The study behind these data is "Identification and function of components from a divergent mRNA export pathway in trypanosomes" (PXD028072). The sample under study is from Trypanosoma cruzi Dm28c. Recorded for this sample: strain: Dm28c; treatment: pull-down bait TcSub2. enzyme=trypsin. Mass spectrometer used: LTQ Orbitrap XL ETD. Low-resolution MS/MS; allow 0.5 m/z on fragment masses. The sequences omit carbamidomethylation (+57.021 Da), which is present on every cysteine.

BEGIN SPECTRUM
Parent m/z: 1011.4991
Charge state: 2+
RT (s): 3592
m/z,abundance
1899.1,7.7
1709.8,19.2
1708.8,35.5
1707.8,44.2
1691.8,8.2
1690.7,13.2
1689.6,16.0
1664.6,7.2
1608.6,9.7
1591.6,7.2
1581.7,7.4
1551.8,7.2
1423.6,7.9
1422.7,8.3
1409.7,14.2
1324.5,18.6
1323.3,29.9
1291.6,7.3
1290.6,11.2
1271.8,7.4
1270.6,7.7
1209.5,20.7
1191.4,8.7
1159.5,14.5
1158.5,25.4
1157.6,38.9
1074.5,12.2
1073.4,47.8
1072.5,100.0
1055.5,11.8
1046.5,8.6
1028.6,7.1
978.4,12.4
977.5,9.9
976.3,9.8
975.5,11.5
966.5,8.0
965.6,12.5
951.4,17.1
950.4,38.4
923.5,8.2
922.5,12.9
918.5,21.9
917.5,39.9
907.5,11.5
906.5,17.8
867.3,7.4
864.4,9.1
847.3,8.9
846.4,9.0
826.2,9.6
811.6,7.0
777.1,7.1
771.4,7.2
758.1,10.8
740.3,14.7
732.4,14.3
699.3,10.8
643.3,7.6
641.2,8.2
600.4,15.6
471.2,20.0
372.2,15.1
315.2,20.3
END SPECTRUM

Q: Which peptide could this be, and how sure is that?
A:
1. [Gln->pyro-Glu]-QFIVEVNHPGWCGTVPAK | 0.99

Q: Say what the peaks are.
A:
- y3+, 315.2
- b3+, 372.2
- b4+, 471.2
- b5+, 600.4
- b6+, 699.3
- y7+, 732.4
- y15++, 826.2
- y8+, 918.5
- a8+, 922.5
- b8+, 950.4
- b8+ iso1, 951.4
- y9+, 975.5
- y10-NH3+, 1055.5
- y10+, 1072.5
- y10+ iso1, 1073.4
- y11+, 1209.5
- b11+, 1290.6
- b11+ iso1, 1291.6
- y13+, 1422.7
- y13+ iso1, 1423.6
- y14+, 1551.8
- b14-NH3+, 1591.6
- b14+, 1608.6
- b15+, 1707.8
- b15+ iso1, 1708.8

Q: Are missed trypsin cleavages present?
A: No, none.

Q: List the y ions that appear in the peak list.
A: y3, y7, y8, y9, y10, y11, y13, y14 and y15.

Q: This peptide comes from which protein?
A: 40S ribosomal protein S24 (Tc00.1047053507681.150, Q4DW38), residues 27 to 44.